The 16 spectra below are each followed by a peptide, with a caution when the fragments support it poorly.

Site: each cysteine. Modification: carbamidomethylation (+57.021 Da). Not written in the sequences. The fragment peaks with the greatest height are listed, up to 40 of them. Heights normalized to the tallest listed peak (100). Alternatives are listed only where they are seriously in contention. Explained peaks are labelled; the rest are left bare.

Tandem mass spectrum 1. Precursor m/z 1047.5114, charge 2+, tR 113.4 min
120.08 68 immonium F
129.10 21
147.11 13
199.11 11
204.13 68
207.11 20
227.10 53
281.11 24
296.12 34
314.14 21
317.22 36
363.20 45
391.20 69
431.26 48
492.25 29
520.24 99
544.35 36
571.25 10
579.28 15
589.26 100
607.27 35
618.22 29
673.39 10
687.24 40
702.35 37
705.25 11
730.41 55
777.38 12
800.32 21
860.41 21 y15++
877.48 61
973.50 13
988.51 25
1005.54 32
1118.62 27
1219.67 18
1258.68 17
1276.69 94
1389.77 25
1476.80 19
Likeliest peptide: (+42.01)-FGKKDSLGTREILSEENE
Probability: 60%
Close rivals: GAVVGIDLGTTNSCVAVM(+15.99)EGK, probability 10%; something unlisted, probability 30%
More than one peptide fits the precursor and some of the fragments.

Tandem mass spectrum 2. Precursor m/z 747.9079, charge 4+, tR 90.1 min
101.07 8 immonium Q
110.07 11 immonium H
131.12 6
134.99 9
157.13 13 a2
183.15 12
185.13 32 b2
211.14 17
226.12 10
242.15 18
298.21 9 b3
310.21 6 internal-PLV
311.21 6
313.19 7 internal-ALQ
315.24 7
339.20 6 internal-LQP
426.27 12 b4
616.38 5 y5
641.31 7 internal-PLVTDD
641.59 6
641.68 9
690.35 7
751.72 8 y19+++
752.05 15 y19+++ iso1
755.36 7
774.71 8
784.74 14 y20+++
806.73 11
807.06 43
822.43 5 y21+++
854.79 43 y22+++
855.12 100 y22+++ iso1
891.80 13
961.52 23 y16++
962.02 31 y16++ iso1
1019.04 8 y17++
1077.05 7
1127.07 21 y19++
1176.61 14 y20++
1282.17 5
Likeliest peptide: IALQPLVTDDPTQVHHHQEVILVQTR via the M+1 peak
Probability: 90%
Theoretical neutral mass: 2986.5989 Da | From protein: Transcriptional repressor protein YY1 (YY1, P25490) | Taxon: Homo sapiens

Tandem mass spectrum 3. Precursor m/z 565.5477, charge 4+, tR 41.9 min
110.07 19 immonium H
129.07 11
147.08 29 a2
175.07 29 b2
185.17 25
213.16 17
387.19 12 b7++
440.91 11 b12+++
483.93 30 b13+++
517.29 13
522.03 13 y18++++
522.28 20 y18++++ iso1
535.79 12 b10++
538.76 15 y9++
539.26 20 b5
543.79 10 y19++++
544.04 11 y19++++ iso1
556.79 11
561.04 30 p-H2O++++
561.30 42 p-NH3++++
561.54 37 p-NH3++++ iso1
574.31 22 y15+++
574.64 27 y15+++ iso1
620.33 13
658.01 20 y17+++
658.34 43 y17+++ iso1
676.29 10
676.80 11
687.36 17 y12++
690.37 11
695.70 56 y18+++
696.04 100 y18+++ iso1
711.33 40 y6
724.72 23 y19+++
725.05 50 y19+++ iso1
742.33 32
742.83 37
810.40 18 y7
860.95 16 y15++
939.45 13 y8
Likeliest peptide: SSLNHPHIIAIHEVFENSSK
Probability: 99%
Theoretical neutral mass: 2258.1444 Da | From protein: NUAK family SNF1-like kinase 2 (NUAK2, Q9H093) | Taxon: Homo sapiens

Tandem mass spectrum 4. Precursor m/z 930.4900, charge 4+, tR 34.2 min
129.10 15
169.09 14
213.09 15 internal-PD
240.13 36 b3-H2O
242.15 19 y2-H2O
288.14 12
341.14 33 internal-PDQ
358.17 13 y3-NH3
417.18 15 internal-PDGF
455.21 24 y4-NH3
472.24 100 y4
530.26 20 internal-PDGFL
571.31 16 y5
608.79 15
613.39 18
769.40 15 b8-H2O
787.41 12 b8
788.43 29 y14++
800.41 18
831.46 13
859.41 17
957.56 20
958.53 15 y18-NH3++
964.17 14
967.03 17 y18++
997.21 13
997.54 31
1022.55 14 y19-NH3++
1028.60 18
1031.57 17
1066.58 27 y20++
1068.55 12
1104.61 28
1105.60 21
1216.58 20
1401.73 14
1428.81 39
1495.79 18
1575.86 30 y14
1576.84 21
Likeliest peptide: ASVPDGFLSELTQQLAQATGKPPQYIAVHVVPDQL via the M+1 peak
Probability: 30%
Close rivals: ASVPDGFLSELTQQ(+0.98)LAQATGKPPQYIAVHVVPDQL, probability 15%; ASVPDGFLSELTQ(+0.98)QLAQATGKPPQYIAVHVVPDQL, probability 15%; something unlisted, probability 40%

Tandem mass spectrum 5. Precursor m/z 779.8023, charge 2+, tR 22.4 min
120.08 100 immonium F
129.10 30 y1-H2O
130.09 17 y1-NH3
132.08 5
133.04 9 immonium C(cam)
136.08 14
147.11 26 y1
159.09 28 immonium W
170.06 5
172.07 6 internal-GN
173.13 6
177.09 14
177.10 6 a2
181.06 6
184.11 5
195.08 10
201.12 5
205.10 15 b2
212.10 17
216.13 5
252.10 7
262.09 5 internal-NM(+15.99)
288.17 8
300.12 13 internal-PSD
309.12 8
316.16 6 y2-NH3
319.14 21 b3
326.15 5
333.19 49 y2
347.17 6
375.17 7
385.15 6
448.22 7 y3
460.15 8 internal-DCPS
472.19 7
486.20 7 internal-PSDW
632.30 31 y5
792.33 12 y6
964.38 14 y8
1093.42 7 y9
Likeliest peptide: FGNM(+15.99)EGDCPSDWK
Probability: 99%
Theoretical neutral mass: 1557.5864 Da | From protein: Transferrin receptor protein 1 (TFRC, P02786) | Taxon: Homo sapiens

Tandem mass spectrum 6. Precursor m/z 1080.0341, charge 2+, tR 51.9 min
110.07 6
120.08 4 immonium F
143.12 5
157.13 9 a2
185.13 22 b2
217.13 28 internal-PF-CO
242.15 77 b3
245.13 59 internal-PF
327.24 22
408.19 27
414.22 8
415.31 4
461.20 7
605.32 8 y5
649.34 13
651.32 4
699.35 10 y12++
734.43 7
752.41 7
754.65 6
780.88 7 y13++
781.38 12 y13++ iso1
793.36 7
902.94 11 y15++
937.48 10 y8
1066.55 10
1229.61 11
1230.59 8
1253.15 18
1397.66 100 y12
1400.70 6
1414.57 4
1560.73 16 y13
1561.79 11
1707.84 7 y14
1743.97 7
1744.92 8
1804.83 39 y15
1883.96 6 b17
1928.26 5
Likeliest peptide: ALGLPFYPAYEGQFSLEEK
Probability: 90%
Theoretical neutral mass: 2158.0623 Da | From protein: Thyroglobulin (TG, P01266) | Taxon: Homo sapiens

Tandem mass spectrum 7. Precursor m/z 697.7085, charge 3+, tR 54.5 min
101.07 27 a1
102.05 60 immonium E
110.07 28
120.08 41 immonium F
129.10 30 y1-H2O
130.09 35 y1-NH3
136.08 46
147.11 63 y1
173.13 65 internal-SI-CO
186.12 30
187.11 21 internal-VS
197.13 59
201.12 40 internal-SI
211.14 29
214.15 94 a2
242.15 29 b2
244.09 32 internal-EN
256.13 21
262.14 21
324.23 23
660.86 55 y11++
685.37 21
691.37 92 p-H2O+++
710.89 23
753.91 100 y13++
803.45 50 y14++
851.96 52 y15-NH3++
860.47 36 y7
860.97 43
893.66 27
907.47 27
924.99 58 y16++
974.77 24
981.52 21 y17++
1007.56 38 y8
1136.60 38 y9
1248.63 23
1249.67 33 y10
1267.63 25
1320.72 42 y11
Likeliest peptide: QLENVSVALEFLDRESIK via the M+1 peak
Probability: 90%
Theoretical neutral mass: 2089.1055 Da

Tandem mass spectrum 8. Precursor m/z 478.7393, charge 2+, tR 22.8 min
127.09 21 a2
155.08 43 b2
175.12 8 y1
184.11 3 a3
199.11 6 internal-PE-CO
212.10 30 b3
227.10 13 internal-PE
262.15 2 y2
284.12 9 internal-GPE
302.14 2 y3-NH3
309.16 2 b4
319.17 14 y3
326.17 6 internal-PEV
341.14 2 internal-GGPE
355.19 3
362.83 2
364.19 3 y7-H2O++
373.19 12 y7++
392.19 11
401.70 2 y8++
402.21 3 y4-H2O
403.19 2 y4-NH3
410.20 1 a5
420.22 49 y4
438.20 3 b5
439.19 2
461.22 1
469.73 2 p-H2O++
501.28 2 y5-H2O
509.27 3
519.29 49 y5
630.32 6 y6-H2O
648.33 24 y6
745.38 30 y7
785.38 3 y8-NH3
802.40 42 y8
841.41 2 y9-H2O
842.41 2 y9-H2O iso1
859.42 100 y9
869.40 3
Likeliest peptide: PGGPEVTGSR
Probability: 99%
Theoretical neutral mass: 955.4723 Da | From protein: PDZ domain-containing protein MAGIX (MAGIX, Q9H6Y5) | Taxon: Homo sapiens

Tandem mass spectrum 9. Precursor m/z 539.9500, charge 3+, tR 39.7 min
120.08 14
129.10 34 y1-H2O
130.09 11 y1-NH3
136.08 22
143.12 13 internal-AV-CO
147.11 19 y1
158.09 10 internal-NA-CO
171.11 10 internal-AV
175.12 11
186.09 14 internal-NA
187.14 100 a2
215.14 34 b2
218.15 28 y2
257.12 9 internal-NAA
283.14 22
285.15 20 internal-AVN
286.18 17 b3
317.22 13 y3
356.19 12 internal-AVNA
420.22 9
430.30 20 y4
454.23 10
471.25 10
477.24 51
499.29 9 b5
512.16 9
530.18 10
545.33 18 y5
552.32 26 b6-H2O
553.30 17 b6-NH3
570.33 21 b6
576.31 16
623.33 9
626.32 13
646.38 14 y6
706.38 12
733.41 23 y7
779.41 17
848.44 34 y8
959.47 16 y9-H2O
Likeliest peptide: TLAVNAAQ(+0.98)DSTDLVAK
Probability: 85%
Close rivals: TLAVNAAQDSTDLVAK via the M+1 peak, probability 10%
Theoretical neutral mass: 1616.8257 Da | From protein: T-complex protein 1 subunit alpha (TCP1, P17987) | Taxon: Homo sapiens

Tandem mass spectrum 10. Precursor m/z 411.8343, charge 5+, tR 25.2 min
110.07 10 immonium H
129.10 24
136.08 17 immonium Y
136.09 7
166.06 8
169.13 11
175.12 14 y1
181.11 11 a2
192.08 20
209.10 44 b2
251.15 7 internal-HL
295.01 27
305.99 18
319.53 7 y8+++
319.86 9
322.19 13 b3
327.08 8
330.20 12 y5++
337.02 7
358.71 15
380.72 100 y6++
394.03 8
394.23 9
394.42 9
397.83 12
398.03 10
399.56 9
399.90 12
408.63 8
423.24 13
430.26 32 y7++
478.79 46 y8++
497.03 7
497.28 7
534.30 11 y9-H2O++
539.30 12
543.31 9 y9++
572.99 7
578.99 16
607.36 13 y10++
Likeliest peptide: AHLTQYKKEPVTTRQVR
Probability: 99%
Theoretical neutral mass: 2054.1385 Da | From protein: Keratin, type I cytoskeletal 17 (KRT17, Q04695) | Taxon: Homo sapiens

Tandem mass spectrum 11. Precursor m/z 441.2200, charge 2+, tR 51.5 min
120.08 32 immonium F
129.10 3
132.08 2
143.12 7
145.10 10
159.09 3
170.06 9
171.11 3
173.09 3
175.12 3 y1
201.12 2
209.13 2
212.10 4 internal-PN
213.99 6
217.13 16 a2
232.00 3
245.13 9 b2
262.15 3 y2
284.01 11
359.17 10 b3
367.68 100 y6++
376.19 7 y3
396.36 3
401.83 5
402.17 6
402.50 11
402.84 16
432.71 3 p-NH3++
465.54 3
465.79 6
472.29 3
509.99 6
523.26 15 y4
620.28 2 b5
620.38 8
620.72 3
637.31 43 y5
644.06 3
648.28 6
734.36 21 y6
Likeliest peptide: FPNFNSR
Probability: 99%
Theoretical neutral mass: 880.4192 Da | From protein: FAST kinase domain-containing protein 4 (TBRG4, Q969Z0) | Taxon: Homo sapiens

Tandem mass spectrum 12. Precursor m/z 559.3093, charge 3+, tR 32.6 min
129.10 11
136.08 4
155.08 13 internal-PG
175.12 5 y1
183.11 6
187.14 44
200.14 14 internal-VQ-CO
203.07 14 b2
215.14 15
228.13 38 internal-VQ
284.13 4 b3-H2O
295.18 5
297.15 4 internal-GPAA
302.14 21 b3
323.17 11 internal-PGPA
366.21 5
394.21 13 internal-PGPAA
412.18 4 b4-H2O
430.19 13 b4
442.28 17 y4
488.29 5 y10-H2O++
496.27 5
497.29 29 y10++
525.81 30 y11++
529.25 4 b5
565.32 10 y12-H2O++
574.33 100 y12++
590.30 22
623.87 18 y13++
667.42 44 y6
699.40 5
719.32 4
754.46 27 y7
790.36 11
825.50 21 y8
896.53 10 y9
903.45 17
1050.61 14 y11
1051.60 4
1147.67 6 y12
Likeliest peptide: SDVQVPGPAASPKPLGR
Probability: 99%
Theoretical neutral mass: 1674.9053 Da | From protein: E3 ubiquitin-protein ligase Jade-2 (JADE2, Q9NQC1) | Taxon: Homo sapiens

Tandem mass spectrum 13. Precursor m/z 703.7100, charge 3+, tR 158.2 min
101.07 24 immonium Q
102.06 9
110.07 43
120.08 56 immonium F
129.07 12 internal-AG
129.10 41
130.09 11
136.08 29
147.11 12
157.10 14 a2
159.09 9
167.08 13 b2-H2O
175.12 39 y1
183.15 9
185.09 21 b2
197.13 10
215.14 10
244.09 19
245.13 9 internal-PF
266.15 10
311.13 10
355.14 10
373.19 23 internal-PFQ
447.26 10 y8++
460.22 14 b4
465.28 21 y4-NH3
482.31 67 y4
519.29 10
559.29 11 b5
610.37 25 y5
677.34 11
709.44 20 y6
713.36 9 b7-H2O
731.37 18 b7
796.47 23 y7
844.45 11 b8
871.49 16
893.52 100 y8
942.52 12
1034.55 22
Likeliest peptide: SPFQVTALAGDQPSVQPPLR via the M+1 peak
Probability: 90%
Theoretical neutral mass: 2107.1062 Da | From protein: Filamin-A (FLNA, P21333) | Taxon: Homo sapiens

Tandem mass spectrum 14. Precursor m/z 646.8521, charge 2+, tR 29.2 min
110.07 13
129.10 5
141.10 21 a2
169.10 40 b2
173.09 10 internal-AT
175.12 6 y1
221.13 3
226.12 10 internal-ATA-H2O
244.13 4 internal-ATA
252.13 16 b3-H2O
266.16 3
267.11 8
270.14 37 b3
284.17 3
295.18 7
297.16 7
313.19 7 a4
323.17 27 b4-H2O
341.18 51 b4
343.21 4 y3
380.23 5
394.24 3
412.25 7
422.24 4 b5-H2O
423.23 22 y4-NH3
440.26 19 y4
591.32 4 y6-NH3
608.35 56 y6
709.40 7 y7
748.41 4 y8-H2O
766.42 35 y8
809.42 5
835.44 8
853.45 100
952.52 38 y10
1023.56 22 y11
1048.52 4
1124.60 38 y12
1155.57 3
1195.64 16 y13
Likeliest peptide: PATAVSGTPAPPAR
Probability: 99%
Theoretical neutral mass: 1291.6884 Da | From protein: Y-box-binding protein 2 (YBX2, Q9Y2T7) | Taxon: Homo sapiens

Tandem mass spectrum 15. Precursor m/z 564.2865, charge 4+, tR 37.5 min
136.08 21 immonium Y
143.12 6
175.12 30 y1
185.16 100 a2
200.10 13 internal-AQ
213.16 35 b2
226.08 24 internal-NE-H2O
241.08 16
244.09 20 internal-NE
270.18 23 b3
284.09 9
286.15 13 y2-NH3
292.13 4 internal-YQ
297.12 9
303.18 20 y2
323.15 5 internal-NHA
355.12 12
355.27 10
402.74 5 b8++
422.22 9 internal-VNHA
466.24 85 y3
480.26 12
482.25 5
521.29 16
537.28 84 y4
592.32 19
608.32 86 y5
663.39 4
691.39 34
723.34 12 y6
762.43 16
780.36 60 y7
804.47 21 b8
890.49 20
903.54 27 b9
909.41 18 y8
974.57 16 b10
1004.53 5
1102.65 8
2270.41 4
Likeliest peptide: VLGLVNHAVAQNEEGDAAYQR
Probability: 99%
Theoretical neutral mass: 2253.1138 Da | From protein: Enoyl-CoA hydratase domain-containing protein 2, mitochondrial (ECHDC2, Q86YB7) | Taxon: Homo sapiens

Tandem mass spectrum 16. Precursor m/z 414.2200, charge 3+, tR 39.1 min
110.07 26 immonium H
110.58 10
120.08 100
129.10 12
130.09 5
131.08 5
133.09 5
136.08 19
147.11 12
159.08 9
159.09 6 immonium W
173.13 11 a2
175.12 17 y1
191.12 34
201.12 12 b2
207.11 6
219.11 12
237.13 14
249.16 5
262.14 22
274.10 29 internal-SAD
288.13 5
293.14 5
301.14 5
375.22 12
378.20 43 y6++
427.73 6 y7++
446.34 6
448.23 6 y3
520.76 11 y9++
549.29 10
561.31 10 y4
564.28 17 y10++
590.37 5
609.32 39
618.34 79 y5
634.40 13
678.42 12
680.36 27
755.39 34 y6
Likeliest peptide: ISADVHGIWSR
Probability: 99%
Theoretical neutral mass: 1239.6360 Da | From protein: Ubiquitin-like modifier-activating enzyme 6 (UBA6, A0AVT1) | Taxon: Homo sapiens

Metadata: The analysed material came from Homo sapiens. Frag. method: HCD.